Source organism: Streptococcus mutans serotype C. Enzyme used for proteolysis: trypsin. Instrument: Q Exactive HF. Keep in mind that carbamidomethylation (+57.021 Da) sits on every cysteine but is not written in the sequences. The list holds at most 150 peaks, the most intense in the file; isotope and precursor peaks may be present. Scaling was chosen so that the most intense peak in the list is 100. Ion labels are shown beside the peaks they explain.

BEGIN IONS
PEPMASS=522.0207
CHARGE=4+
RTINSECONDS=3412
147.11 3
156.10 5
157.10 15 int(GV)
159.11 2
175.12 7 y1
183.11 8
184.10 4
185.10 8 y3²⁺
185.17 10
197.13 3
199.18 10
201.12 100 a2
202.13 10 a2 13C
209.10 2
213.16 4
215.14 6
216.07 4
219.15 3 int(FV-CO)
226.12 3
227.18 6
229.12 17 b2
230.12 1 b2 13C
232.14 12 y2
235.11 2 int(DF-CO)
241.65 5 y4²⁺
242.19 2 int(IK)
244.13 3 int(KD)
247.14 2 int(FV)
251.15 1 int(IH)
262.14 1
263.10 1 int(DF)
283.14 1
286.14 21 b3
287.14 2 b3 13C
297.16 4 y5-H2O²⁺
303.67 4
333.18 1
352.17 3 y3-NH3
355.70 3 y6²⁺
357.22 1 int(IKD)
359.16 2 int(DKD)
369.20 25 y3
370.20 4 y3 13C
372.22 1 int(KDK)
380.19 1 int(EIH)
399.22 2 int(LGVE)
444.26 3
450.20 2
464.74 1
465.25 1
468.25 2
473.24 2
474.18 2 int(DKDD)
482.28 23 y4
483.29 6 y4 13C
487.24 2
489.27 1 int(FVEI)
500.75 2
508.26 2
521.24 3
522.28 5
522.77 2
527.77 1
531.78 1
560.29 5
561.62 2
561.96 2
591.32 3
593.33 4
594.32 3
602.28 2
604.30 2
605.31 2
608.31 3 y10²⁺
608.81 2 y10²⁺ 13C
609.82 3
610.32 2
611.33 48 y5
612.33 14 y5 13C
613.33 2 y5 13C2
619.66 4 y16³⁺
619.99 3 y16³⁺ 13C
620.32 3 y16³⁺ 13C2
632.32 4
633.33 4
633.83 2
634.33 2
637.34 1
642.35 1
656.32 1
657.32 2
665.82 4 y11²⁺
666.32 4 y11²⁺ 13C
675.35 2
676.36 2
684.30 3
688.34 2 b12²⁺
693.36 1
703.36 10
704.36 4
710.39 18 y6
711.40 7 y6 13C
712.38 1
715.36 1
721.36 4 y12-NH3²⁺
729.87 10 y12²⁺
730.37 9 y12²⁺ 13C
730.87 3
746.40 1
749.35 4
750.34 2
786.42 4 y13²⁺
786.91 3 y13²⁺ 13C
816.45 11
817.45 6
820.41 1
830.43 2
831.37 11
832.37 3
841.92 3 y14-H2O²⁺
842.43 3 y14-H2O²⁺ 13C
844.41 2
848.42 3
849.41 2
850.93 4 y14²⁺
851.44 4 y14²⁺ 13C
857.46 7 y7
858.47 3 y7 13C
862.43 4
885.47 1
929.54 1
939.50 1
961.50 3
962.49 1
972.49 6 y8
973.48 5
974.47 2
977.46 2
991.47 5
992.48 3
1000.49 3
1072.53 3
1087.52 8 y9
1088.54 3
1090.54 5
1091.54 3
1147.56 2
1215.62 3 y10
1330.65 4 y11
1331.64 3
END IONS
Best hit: DLGVEIKDKDDFVEIHGR - secure
Calculated mass: 2084.0538 Da | Explained intensity: 63% | Cleavages seen: 16 of 17 | Protein: 3-phosphoshikimate 1-carboxyvinyltransferase (aroA, Q8DUV8) | Precursor neutral mass: 2084.054 Da